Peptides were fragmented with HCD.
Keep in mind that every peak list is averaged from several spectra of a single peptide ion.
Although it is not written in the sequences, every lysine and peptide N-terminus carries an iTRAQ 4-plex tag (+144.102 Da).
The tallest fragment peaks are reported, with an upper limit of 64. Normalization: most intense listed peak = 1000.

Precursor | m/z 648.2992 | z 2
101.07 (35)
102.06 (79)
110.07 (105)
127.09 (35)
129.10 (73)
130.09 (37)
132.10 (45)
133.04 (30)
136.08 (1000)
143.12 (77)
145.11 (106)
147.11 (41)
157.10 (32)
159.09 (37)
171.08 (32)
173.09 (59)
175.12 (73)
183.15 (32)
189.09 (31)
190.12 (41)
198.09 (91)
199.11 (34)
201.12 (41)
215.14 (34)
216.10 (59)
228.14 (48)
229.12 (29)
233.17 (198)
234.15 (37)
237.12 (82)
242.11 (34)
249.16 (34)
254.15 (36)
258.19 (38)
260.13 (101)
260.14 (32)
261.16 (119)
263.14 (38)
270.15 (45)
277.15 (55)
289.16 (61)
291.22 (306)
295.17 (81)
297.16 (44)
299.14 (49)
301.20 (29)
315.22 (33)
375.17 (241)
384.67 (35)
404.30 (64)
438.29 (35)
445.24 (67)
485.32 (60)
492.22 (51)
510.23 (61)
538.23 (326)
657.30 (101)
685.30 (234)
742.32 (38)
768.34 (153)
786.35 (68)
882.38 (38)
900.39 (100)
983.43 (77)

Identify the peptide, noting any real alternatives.
DDYFTNTYI (0.99)

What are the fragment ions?
132.10	y(1)
136.08	Y immonium
145.11	whole tag
198.09	int(TN-H2O)
216.10	int(TN)
260.14	b(1)
277.15	y(2)-H2O
295.17	y(2)
375.17	b(2)
510.23	a(3)
538.23	b(3)
657.30	a(4)
685.30	b(4)
768.34	b(5)-H2O
786.35	b(5)
882.38	b(6)-H2O
900.39	b(6)
983.43	b(7)-H2O

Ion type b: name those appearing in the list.
b1, b2, b3, b4, b5 and b6.